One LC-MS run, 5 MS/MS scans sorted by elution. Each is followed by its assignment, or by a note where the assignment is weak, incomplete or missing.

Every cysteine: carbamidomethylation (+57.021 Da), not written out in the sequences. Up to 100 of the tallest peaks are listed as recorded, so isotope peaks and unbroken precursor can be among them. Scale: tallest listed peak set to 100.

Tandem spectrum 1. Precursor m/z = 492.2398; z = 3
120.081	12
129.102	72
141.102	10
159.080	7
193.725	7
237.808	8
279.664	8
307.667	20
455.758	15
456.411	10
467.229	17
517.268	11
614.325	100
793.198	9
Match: KS(ph)PGDPAKPASSPR
Estimated confidence: tentative, 60%
Close rivals: none in contention
Annotated peaks: 614.325 = y6 | 307.667 = y6++ | 467.229 = b5-H3PO4 | 455.758 = y9++ | 517.268 = y5

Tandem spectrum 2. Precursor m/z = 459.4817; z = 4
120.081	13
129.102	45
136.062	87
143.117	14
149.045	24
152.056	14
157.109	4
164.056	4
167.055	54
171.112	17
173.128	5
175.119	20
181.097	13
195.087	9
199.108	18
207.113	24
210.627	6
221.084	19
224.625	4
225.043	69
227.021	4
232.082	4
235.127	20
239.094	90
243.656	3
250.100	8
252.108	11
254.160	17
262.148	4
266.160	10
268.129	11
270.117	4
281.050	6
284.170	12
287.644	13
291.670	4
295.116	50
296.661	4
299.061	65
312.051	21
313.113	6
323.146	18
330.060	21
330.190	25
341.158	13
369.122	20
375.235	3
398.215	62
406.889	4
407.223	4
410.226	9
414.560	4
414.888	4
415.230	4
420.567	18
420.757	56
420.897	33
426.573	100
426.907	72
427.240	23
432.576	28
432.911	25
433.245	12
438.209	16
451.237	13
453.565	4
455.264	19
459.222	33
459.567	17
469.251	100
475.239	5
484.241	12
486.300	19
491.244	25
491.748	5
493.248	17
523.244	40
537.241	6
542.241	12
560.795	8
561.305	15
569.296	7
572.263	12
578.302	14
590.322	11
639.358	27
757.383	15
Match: KSSS(ph)EAKPTSLGLAGGHK
Estimated confidence: doubtful, 25%
Close rivals: KSS(ph)SEAKPTSLGLAGGHK (doubtful, 25%); KS(ph)SSEAKPTSLGLAGGHK (doubtful, 20%); KSSSEAKPT(ph)SLGLAGGHK (doubtful, 10%)
The peaks do not settle the modification site.
Annotated peaks, taking the likeliest candidate: 469.251 = y5 | 398.215 = y4 | 129.102 = y1-H2O | 639.358 = y7 | 235.127 = y5++ | 199.108 = b2-NH3 | 493.248 = b10-H3PO4++ | 578.302 = b12-H3PO4++ | 572.263 = b6-H3PO4 | 542.241 = b10++ | 284.170 = y2 | 266.160 = y2-H2O | 291.670 = y6++

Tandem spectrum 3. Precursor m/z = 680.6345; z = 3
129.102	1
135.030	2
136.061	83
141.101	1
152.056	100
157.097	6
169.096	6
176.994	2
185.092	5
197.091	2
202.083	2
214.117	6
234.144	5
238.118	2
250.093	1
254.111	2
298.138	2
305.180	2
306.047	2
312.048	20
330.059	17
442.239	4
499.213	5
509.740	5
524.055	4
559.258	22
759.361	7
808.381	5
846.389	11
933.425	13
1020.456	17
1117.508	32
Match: VNSNS(ph)LDLPSSSDTTHASK
Estimated confidence: tentative, 50%
Close rivals: VNS(ph)NSLDLPSSSDTTHASK (tentative, 50%)
The peaks do not settle the modification site.
Annotated peaks, taking the likeliest candidate: 1117.508 = y11 | 559.258 = y11++ | 933.425 = y9 | 846.389 = y8 | 759.361 = y7 | 214.117 = b2 | 234.144 = y2 | 442.239 = y4 | 305.180 = y3 | 197.091 = b2-NH3 | 129.102 = y1-H2O

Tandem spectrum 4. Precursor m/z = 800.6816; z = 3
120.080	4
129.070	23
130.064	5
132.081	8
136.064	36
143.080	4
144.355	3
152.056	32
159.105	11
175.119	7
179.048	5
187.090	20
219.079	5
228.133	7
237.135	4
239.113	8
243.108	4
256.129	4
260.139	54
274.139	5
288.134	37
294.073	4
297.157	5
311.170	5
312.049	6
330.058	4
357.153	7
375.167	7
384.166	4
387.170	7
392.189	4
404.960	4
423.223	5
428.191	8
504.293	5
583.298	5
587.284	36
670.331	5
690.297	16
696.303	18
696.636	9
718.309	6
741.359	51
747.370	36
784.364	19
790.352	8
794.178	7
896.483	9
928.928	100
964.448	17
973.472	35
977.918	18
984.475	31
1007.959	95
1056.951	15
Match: TWSAPYDGERPS(ph)PEPSPFGSR
Estimated confidence: fairly confident, 90%
Close rivals: none in contention
Annotated peaks: 928.928 = y17-H3PO4++ | 1007.959 = y19-H3PO4++ | 260.139 = a2 | 741.359 = y14-H3PO4++ | 288.134 = b2 | 747.370 = y7 | 973.472 = y9 | 977.918 = y17++ | 964.448 = y18-H3PO4++ | 1056.951 = y19++ | 790.352 = y14++ | 428.191 = b4-H2O | 375.167 = b3 | 175.119 = y1 | 357.153 = b3-H2O | 718.309 = internal PYDGER | 120.080 = imm. F | 256.129 = internal SAP

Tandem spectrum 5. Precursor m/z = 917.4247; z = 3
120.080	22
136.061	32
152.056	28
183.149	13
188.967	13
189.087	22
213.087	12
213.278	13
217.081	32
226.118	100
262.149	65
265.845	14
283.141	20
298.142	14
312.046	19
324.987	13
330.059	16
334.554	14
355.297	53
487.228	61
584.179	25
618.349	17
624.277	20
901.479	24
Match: SESGGLGVSMVEYVLSSS(ph)PADKLDSR
Estimated confidence: doubtful, 30%
Close rivals: SESGGLGVSMVEYVLS(ph)SSPADKLDSR (doubtful, 10%); SESGGLGVSMVEYVLSS(ph)SPADKLDSR (doubtful, 10%)
The peaks do not settle the modification site.
Annotated peaks, taking the likeliest candidate: 262.149 = y2 | 217.081 = b2 | 901.479 = y8 | 189.087 = a2 | 618.349 = y5

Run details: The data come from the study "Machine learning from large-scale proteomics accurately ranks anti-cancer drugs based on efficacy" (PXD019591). Material from Homo sapiens was analysed. Sample details: material: cancer cell line. The digest was prepared with trypsin. Instrument = Q Exactive Plus.